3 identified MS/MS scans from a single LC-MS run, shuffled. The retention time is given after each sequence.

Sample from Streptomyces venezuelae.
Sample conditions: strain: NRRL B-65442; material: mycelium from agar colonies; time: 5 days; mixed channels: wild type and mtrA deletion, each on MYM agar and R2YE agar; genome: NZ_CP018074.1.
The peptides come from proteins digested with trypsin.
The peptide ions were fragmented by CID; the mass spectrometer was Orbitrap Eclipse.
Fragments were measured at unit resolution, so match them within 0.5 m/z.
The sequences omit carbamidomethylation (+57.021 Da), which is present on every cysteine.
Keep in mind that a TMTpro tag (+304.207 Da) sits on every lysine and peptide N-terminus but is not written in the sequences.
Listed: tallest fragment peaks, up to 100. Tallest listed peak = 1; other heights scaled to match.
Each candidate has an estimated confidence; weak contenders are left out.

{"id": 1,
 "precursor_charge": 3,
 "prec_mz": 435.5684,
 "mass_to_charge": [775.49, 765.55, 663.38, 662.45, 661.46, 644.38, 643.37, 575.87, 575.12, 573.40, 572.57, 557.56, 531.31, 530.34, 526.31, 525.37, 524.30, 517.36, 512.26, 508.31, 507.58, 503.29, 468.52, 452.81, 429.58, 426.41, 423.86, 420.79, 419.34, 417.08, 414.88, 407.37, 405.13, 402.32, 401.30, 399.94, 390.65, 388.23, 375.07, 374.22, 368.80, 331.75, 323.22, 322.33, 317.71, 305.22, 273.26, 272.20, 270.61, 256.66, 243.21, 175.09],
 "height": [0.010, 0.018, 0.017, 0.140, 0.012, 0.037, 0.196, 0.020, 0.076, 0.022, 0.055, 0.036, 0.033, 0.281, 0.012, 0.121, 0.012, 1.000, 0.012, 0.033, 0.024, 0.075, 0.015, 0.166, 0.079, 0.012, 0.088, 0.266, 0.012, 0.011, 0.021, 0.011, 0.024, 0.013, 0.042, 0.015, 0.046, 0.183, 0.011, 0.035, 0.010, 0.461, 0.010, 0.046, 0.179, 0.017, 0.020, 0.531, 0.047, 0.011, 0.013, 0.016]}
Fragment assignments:
b6²⁺	517.36
y2	272.20
b3²⁺	331.75
y4	530.34
y5	643.37
b4²⁺	388.23
b5²⁺	452.81
b3	662.45
b2	525.37
y5²⁺	322.33
y3	401.30
y4 iso1	531.31
b3 iso1	663.38
y3 iso1	402.32
b2 iso1	526.31
Shortlist:
1) YGHIEEPR, probability 0.99
Elution time: 40.0 minutes

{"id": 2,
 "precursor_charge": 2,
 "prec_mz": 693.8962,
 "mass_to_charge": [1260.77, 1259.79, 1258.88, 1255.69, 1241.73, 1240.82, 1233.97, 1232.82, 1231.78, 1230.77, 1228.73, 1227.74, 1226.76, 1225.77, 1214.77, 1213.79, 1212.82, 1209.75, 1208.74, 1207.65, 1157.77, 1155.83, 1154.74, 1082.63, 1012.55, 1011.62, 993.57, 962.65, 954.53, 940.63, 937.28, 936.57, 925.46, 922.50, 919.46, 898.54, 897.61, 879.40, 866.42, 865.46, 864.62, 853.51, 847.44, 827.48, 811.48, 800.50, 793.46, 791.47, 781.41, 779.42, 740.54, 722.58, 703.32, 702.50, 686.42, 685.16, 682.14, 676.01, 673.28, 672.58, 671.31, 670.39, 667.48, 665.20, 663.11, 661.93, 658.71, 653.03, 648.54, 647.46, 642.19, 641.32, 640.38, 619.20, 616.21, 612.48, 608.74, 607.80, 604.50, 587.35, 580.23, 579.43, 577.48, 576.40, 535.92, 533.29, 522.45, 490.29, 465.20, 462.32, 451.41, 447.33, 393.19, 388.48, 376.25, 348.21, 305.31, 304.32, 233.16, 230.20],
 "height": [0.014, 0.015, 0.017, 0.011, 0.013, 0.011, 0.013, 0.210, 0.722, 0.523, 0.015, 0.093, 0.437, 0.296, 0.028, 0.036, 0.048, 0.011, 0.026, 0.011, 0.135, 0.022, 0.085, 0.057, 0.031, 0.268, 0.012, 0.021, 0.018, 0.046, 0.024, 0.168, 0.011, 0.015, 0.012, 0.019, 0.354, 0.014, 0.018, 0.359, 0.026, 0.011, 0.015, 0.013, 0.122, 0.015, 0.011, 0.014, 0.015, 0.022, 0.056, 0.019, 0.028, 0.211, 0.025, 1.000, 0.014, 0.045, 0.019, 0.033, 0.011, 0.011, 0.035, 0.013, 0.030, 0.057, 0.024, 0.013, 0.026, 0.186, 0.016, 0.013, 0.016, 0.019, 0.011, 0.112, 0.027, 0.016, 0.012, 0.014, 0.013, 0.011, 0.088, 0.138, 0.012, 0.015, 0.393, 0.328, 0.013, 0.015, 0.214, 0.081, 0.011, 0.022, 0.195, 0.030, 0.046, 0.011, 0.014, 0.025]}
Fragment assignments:
precursor-H2O²⁺	685.16
y2	522.45
b5	865.46
y5	897.61
b2	490.29
y6	1011.62
y1	451.41
b4	702.50
b1	376.25
b6	936.57
y3-H2O	667.48
y6 iso1	1012.55
a1	348.21
b4 iso1	703.32
y5 iso1	898.54
b5 iso1	866.42
Shortlist:
1) ANPDYAK, probability 0.99
Elution time: 44.9 minutes

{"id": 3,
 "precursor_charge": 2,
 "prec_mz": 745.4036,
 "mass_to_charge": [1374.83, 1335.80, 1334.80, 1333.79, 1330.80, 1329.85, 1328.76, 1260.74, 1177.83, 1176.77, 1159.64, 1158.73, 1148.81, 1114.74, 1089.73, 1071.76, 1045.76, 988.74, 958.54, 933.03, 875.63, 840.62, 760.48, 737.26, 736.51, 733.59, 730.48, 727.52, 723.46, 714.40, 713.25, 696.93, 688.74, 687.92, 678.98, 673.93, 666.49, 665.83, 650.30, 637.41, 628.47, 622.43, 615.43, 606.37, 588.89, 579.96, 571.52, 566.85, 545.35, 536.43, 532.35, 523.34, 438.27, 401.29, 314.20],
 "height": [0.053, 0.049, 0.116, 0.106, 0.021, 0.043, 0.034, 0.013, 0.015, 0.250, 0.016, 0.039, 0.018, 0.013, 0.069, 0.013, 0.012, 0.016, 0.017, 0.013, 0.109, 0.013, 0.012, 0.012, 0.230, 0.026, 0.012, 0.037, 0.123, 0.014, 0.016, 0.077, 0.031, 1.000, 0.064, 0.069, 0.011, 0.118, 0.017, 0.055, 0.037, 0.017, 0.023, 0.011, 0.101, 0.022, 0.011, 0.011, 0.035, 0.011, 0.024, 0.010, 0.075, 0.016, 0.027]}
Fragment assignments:
b10²⁺	687.92
b8	1176.77
precursor-H2O²⁺	736.51
b5	875.63
b8²⁺	588.89
b7	1089.73
b9²⁺	637.41
b10	1374.83
b8-H2O	1158.73
y3	314.20
b2	532.35
y6	615.43
y4	401.29
b8 iso1	1177.83
Shortlist:
1) ARPMDLTSPTP, probability 0.99
Elution time: 57.4 minutes